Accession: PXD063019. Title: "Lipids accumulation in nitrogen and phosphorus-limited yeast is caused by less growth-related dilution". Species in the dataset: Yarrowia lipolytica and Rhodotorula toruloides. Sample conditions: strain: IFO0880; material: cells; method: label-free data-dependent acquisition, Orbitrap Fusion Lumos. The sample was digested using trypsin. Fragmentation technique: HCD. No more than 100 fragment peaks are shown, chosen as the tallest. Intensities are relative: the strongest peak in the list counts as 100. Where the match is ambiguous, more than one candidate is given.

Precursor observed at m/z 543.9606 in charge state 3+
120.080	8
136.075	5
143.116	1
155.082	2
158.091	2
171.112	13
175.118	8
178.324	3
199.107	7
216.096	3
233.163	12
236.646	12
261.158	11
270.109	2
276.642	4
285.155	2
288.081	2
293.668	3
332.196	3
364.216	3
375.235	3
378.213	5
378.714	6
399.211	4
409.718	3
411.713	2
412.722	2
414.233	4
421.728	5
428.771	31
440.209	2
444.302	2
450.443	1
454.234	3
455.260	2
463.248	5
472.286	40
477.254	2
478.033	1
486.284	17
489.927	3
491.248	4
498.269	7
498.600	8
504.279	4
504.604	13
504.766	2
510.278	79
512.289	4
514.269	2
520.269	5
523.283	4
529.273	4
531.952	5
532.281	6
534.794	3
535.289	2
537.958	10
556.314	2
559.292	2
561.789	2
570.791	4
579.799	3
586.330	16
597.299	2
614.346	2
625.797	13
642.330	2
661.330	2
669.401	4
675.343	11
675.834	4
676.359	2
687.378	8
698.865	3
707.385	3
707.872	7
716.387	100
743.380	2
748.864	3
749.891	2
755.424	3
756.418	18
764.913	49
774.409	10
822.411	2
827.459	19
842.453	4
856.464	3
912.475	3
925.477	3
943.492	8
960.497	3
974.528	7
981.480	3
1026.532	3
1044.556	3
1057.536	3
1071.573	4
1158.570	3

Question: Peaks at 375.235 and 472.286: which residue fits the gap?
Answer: The spacing of 97.051 matches proline (P), whose residue mass is 97.053.

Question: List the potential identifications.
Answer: TPGFRPSLSTNPSLR
Confidence: confident, 99%
Lower-ranked matches: none close

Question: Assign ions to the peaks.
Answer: imm(F) at 120.08, int. PG at 155.08, y1-NH3 at 158.09, a2 at 171.11, y1 at 175.12, b2 at 199.11, int. TN at 216.10, y4 2+ at 236.65, y5-NH3 2+ at 285.16, y5 2+ at 293.67, y3 at 375.24, y4-NH3 at 455.26, b9-H2O 2+ at 463.25, y4 at 472.29, y14 3+ at 510.28, b10-NH3 2+ at 514.27, precursor-H2O 3+ at 537.96, b5 at 559.29, b11-H2O 2+ at 570.79, b11 2+ at 579.80, y5 at 586.33, y11 2+ at 614.35, int. PGFRPS at 642.33, y6 at 687.38, y13-H2O 2+ at 707.39, y13-NH3 2+ at 707.87, y13 2+ at 716.39, b7 at 743.38, y14 2+ at 764.91, y7 at 774.41, b8 at 856.46, b9-H2O at 925.48, b9 at 943.49, y9 at 974.53, b10-H2O at 1026.53, b10 at 1044.56, y10 at 1071.57, b11 at 1158.57